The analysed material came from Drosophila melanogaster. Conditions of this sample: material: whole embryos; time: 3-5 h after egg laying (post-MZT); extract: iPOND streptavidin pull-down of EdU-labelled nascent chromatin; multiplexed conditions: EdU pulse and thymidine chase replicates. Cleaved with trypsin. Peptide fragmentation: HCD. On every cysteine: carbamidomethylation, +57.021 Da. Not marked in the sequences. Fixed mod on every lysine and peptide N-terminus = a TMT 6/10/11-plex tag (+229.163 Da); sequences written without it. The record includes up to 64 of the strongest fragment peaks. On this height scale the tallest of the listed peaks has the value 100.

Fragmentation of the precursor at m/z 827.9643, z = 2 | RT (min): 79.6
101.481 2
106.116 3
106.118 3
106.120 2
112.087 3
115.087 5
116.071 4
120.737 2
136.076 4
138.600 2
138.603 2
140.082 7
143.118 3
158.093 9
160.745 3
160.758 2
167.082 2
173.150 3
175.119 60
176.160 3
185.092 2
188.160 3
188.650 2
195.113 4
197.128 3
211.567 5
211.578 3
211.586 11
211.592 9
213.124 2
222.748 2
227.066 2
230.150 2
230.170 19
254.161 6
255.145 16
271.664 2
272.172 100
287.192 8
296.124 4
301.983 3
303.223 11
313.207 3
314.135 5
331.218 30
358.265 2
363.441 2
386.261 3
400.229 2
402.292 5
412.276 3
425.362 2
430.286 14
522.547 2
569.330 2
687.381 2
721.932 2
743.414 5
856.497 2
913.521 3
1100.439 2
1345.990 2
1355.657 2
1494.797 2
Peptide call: TVPSELGLELDPR
Assignment confidence: 99%
PTMs: only the fixed ones | Molecular formula: C70[13C]4H124N17[15N]O24 | Calculated mass: 1653.9140 Da | Precursor mass error: +0.0 ppm | Intensity explained: 69% | Bond coverage: 7 of 12 | Residues whose order the peaks leave open: P3-E5, L8-D11
Ions assigned: y2 272.172, y1 175.119, b1 331.218, intact tag 230.170, y2-NH3 255.145, b2 430.286, a1 303.223, y1-NH3 158.093, y2-H2O 254.161, b5 743.414, a2 402.292, int PSE 314.135, int PSE-H2O 296.124, b2-H2O 412.276, b7 913.521, immonium R-NH3 112.087, int VP 197.128, int PS-H2O 167.082, b6 856.497, int PS 185.092